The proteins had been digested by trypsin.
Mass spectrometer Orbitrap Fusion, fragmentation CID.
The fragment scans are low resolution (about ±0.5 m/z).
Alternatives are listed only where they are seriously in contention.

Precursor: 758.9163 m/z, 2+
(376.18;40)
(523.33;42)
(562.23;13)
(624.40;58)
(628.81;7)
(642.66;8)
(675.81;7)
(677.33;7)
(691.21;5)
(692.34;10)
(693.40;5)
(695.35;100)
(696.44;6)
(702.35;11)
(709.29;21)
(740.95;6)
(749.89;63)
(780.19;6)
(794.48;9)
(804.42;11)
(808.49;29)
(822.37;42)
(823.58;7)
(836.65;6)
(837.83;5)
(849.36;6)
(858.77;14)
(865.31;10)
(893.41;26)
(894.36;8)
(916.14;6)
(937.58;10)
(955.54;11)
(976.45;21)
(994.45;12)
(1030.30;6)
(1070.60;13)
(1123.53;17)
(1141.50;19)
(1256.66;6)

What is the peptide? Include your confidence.
  IFGEDFIATFK[TMT6plex] - very strong, 99%

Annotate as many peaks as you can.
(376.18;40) y1
(523.33;42) y2
(562.23;13) b5
(624.40;58) y3
(628.81;7) y9++
(642.66;8) ?
(675.81;7) ?
(677.33;7) y4-H2O
(691.21;5) b6-H2O
(692.34;10) ?
(693.40;5) ?
(695.35;100) y4
(696.44;6) y4 M+1
(702.35;11) y10++
(709.29;21) b6
(740.95;6) ?
(749.89;63) p-H2O++
(780.19;6) ?
(794.48;9) ?
(804.42;11) b7-H2O
(808.49;29) y5
(822.37;42) b7
(823.58;7) ?
(836.65;6) ?
(837.83;5) ?
(849.36;6) ?
(858.77;14) ?
(865.31;10) ?
(893.41;26) b8
(894.36;8) b8 M+1
(916.14;6) ?
(937.58;10) y6-H2O
(955.54;11) y6
(976.45;21) b9-H2O
(994.45;12) b9
(1030.30;6) ?
(1070.60;13) y7
(1123.53;17) b10-H2O
(1141.50;19) b10
(1256.66;6) y9